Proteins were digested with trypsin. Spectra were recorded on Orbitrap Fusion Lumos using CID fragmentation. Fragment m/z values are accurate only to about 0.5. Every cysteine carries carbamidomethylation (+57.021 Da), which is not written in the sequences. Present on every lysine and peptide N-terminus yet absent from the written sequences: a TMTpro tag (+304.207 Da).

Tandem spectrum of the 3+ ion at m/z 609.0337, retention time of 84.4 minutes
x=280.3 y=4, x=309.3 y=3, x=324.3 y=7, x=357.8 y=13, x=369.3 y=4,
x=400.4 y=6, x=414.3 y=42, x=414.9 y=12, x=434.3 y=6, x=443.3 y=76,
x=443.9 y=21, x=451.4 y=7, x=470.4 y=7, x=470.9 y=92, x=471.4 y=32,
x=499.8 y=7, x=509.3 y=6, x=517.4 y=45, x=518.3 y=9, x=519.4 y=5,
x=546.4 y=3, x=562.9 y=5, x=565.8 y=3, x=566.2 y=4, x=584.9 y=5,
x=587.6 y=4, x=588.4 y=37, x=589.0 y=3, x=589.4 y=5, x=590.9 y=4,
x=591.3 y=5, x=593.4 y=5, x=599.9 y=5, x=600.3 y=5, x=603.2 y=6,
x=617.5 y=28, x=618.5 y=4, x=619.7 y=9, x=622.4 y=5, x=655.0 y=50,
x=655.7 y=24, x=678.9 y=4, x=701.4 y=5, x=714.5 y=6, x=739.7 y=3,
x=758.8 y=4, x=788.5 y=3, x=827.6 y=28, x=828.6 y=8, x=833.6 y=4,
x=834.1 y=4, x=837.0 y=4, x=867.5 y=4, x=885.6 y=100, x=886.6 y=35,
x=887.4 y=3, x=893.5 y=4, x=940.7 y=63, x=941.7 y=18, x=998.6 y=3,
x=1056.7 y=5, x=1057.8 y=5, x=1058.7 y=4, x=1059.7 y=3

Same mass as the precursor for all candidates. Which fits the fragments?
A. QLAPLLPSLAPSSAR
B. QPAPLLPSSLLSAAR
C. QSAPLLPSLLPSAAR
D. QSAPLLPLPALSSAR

The answer is A.

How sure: near certain
Fragment annotation:
y9+ 885.6
b6++ 470.9
y9++ 443.3
b6+ 940.7
b10++ 655.0
y5+ 517.4
b5++ 414.3
y6+ 588.4
y9+ 13C 886.6
b3+ 617.5
b5+ 827.6
b6+ 13C 941.7
b4++ 357.8
b9++ 619.7
y5+ 13C 518.3
b5+ 13C 828.6
y10++ 499.8
b4+ 714.5
y7+ 701.4
b3+ 13C 618.5
y10+ 998.6
y8+ 788.5
b2+ 546.4